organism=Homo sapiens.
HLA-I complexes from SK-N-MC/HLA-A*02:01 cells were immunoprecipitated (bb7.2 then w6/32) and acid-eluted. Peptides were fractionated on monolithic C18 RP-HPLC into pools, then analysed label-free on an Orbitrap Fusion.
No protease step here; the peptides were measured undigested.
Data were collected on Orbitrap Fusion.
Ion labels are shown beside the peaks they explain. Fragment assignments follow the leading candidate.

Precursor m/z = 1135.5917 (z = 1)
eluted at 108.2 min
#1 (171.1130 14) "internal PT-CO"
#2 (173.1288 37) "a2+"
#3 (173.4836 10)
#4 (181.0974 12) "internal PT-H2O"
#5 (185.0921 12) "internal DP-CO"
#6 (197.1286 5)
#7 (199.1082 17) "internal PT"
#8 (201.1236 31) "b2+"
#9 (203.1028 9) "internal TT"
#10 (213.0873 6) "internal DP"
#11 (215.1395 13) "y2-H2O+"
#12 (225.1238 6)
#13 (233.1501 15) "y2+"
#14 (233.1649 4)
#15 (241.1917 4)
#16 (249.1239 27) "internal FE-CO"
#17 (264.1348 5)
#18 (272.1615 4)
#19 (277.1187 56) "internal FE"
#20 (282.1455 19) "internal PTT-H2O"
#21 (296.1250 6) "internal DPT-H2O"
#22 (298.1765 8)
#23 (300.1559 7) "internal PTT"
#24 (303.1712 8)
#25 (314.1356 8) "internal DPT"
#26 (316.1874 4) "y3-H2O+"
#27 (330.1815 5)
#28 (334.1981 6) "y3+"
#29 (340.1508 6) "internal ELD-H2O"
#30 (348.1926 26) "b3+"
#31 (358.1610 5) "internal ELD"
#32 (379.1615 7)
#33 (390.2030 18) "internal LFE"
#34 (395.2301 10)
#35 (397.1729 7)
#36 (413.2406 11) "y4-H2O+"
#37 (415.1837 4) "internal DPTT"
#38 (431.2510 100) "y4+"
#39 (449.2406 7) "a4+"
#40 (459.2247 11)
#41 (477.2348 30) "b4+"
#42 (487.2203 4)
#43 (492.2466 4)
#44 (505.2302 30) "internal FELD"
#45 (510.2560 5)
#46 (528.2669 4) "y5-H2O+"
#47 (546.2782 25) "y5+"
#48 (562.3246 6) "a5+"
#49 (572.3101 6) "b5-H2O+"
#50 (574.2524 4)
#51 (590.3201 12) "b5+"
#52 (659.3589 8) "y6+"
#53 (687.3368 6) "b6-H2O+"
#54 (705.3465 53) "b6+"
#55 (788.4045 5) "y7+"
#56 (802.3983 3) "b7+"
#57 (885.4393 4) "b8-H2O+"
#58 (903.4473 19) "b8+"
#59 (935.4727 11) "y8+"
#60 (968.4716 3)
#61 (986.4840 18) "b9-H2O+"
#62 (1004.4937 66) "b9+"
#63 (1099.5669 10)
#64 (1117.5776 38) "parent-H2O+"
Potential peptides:
- SLFELDPTTL - 0.60
- SIFELDPTTL - 0.40
Leucine and isoleucine cannot be told apart here.